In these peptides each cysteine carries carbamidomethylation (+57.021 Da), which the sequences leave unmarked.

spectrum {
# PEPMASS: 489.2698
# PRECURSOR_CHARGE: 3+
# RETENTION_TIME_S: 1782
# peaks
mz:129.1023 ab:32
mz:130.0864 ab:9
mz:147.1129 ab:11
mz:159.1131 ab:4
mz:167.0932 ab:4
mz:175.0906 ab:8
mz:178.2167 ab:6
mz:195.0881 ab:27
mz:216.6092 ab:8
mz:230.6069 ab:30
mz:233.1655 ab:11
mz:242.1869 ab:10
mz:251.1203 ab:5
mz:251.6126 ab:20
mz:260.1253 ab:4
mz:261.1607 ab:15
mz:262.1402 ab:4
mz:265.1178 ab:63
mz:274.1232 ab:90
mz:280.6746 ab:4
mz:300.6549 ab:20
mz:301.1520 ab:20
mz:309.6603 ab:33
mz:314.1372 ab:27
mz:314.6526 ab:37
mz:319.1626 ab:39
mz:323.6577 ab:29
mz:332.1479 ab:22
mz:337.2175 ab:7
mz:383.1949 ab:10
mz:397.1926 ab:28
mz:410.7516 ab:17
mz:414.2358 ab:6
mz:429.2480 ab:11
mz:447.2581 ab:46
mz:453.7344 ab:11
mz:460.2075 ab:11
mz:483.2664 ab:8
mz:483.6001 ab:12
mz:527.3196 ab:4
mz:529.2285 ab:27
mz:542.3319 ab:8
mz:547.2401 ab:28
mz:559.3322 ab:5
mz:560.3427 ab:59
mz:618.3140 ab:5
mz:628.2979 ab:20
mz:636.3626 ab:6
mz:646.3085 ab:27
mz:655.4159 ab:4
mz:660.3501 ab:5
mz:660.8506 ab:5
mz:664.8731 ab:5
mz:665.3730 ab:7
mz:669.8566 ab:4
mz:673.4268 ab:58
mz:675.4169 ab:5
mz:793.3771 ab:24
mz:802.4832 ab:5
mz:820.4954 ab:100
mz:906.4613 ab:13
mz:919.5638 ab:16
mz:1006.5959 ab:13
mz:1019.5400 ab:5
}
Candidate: HGHQSVFLIKGDK (0.99)
Calculated mass: 1464.7837 Da
Precursor error: +2.6 ppm
Explained intensity: 89%
Bond coverage: 12 of 12
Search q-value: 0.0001
Neutral mass: 1464.788 Da
Order taken from the database: none
Annotated peaks: 129.1023: y1-H2O; 130.0864: y1-NH3; 147.1129: y1; 167.0932: a2; 195.0881: b2; 230.6069: b4^2+; 233.1655: internal FL-CO; 242.1869: internal IK; 261.1607: internal FL; 262.1402: y2; 265.1178: b5-H2O^2+; 274.1232: b5^2+; 280.6746: y5^2+; 301.1520: y3-H2O; 314.1372: b3-H2O; 314.6526: b6-H2O^2+; 319.1626: y3; 323.6577: b6^2+; 332.1479: b3; 337.2175: y6^2+; 397.1926: b7^2+; 410.7516: y7^2+; 414.2358: internal IKGD; 429.2480: y4-H2O; 447.2581: y4; 453.7344: b8^2+; 460.2075: b4; 483.2664: parent-H2O^3+; 483.6001: parent-NH3^3+; 529.2285: b5-H2O; 542.3319: y5-H2O; 547.2401: b5; 560.3427: y5; 618.3140: a6; 628.2979: b6-H2O; 636.3626: y11^2+; 646.3085: b6; 655.4159: y6-H2O; 660.3501: b12^2+; 660.8506: b12^2+ M+1; 664.8731: y12^2+; 665.3730: y12^2+ M+1; 673.4268: y6; 793.3771: b7; 802.4832: y7-H2O; 820.4954: y7; 906.4613: b8; 919.5638: y8; 1006.5959: y9; 1019.5400: b9

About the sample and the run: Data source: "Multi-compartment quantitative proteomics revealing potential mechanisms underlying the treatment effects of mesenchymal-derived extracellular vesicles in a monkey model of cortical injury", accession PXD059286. Organism(s): Macaca mulatta. Recorded for this sample: material: depleted plasma; health: cortical injury of primary motor cortex; time: 14 days after injury (before second infusion). The peptides come from proteins digested with trypsin. Precursors were fragmented using HCD; instrument: Orbitrap Fusion Lumos.